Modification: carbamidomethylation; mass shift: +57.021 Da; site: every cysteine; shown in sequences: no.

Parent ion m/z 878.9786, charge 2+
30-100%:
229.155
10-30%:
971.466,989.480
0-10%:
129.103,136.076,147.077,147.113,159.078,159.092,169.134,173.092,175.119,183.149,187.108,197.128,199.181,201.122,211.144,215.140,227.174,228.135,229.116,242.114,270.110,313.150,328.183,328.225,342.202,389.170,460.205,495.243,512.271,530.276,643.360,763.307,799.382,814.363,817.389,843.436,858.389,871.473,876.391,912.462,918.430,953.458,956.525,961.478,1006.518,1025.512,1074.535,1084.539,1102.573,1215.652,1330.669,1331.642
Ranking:
#1 ATSAETSDLLLLDVVPL [firm, 99%]
Formula: C78H133N17O28
Calculated mass: 1755.9506 Da
Mass error: -4.5 ppm
Share of listed intensity explained: 75%
Bond coverage: 10 of 16
From protein: non-chaperonin molecular chaperone ATPase (SMACR_04972, A0A8S8ZGD3)
Location: 473-489
Measured neutral mass: 1755.943 Da
Cleavage: one end was not made by the enzyme
Order not shown by the fragments: A1-T2, S3-E5, T6-D8, P16-L17
Peak assignments: y2 (229.155), b10 (989.480), b10-H2O (971.466), int DLL (342.202), b11 (1102.573), b9 (876.391), b11-H2O (1084.539), b9-H2O (858.389), b8 (763.307), b13 (1330.669), y3 (328.225), int VP (197.128), int LL (227.174), int VP-CO (169.134), b5 (460.205), b3-H2O (242.114), b12 (1215.652), b2 (173.092), int LL-CO (199.181), int TSAE (389.170), b4-H2O (313.150), int SA (159.078), y2-H2O (211.144)

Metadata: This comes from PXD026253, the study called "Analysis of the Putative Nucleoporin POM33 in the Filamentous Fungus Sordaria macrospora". Species of origin: Sordaria macrospora. Digestion: trypsin. Measured on Q Exactive HF. Processing: isotope clusters collapsed and converted to charge 1; other peaks left as measured.